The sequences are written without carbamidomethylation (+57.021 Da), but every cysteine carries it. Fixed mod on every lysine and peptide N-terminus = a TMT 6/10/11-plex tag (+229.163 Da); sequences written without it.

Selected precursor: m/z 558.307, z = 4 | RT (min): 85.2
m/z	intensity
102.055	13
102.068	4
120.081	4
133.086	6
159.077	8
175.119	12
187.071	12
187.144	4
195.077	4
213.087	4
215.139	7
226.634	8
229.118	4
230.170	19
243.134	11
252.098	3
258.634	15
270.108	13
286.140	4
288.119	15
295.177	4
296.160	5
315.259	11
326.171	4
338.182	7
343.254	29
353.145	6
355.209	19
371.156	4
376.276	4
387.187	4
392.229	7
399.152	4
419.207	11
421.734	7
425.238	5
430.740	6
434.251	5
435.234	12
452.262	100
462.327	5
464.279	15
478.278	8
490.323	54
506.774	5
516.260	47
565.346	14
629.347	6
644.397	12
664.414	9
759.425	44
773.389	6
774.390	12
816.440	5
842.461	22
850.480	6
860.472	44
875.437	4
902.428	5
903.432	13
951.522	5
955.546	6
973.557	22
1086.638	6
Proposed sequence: IFPGDTILETGEVIPPM[Oxidation]R (99%)
Formula: C98[13C]4H165N22[15N]O30S | Bonds covered: 11 of 17 | Organism: Mus musculus | Precursor neutral mass: 2229.199 Da | Order not fixed by the main ion series: P3-G4, E9-V13, P16-M17
Ions assigned: E immonium = 102.055 | F immonium = 120.081 | internal TG = 159.077 | y1+ = 175.119 | internal GE = 187.071 | internal TI-CO = 187.144 | internal TI = 215.139 | y4-CH4SO++ = 226.634 | internal EV = 229.118 | whole tag = 230.170 | internal LE = 243.134 | y4++ = 258.634 | internal PGD = 270.108 | internal GEV = 286.140 | internal ETG = 288.119 | a1+ = 315.259 | b1+ = 343.254 | y3-CH4SO+ = 355.209 | internal PGDT = 371.156 | internal GDTI = 387.187 | y3+ = 419.207 | y4-CH4SO+ = 452.262 | a2+ = 462.327 | b2+ = 490.323 | y4+ = 516.260 | y5-CH4SO+ = 565.346 | y5+ = 629.347 | b4+ = 644.397 | y6-CH4SO+ = 664.414 | b5+ = 759.425 | b6-H2O+ = 842.461 | y8-CH4SO+ = 850.480 | b6+ = 860.472 | y9-CH4SO+ = 951.522 | b7-H2O+ = 955.546 | b7+ = 973.557 | b8+ = 1086.638

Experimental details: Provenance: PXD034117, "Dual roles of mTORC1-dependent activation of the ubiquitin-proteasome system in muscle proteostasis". The sample was obtained from Mus musculus. Recorded for this sample: material: skeletal muscle. Protease: trypsin. Recorded on Q Exactive HF.